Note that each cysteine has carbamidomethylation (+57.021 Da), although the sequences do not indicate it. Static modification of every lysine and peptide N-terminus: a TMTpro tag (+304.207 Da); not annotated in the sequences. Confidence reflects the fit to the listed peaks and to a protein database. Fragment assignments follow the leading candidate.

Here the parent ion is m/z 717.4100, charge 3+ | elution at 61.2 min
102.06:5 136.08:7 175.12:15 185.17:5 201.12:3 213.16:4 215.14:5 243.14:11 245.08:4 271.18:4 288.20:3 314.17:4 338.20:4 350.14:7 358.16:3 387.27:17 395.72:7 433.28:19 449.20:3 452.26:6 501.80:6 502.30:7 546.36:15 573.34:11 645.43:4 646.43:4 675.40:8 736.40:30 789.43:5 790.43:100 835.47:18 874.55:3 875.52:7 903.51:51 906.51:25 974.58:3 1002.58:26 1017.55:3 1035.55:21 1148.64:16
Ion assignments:
ion	m/z
E immonium	102.06
Y immonium	136.08
y1	175.12
int LV-CO	185.17
int LV	213.16
int LE-CO	215.14
int LE	243.14
int ED	245.08
y2-NH3	271.18
y2	288.20
int IEA	314.17
int YAD	350.14
int LED	358.16
y3	387.27
b1	433.28
int VYAD	449.20
y4	502.30
b2	546.36
y5	573.34
b3	675.40
y6	736.40
b4	790.43
y7	835.47
a5	875.52
b5	903.51
y8	906.51
a6	974.58
b6	1002.58
y9-H2O	1017.55
y9	1035.55
y10	1148.64
Ranked matches:
1) QLEDLVIEAVYADVLR (confidence 0.99)
Elemental formula: C91[13C]7H161N21[15N]2O30
Calculated mass: 2149.1955 Da
Error: +5.9 ppm
Bonds covered: 15 of 15
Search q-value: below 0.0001
Residues the ladder does not order: none

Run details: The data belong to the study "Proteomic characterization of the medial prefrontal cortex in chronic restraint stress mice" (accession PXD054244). Sample origin: Mus musculus. Recorded for this sample: material: medial prefrontal cortex. Digest: trypsin. The mass spectrometer used for acquisition was Orbitrap Fusion Lumos.